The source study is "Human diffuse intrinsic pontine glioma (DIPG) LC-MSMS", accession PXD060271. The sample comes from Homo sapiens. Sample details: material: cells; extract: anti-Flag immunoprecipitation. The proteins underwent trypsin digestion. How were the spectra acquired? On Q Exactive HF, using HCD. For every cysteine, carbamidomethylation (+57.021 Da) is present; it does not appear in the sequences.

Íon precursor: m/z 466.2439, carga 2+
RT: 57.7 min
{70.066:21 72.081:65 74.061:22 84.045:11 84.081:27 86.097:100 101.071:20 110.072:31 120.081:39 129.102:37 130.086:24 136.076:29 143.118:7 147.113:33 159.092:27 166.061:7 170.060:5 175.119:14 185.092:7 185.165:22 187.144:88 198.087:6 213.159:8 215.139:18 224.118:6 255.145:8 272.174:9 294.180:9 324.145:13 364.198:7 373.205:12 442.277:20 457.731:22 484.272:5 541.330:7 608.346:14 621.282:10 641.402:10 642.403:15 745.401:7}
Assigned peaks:
imm(V) 72.081
imm(T) 74.061
imm(K-NH3) 84.081
imm(H) 110.072
imm(F) 120.081
y1-H2O 129.102
y1-NH3 130.086
y1 147.113
imm(W) 159.092
y2 294.180
b2 324.145
y6-H2O++ 364.198
y6++ 373.205
p-NH3++ 457.731
y5 608.346
b5-NH3 621.282
y6 745.401
Match: WHTNVFK
Chance of being right: 0.95
Also possible: nothing close
Modifications: none
Elemental formula: C45H62N12O10
Intensity explained: 47%
Bonds covered: 4 of 6
Protein: SHC SH2 domain-binding protein 1 (SHCBP1, Q8NEM2)
Protein positions: 119-125
Organism: Homo sapiens
Precursor neutral mass: 930.473 Da